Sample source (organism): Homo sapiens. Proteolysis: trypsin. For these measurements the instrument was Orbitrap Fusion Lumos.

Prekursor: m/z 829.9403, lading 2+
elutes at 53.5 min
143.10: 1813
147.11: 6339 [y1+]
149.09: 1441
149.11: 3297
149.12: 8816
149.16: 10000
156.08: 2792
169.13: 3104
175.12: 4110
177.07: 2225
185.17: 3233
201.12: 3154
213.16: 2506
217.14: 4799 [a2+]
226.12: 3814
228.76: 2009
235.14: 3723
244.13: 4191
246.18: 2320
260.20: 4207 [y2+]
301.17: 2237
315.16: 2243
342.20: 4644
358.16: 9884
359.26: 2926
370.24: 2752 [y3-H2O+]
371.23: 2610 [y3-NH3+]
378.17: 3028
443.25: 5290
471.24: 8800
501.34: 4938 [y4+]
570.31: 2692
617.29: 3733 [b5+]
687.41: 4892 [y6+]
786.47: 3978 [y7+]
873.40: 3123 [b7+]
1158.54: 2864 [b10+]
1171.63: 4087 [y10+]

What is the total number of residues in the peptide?
14 residues in total.

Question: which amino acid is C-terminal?
Lysine (K).

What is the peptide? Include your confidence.
LMDKEQQVADLQLK
Confidence: 99%
Competing matches: none close

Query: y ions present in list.
y1, y2, y4, y6, y7 and y10.

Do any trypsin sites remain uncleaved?
The number of missed sites is 1: after K4.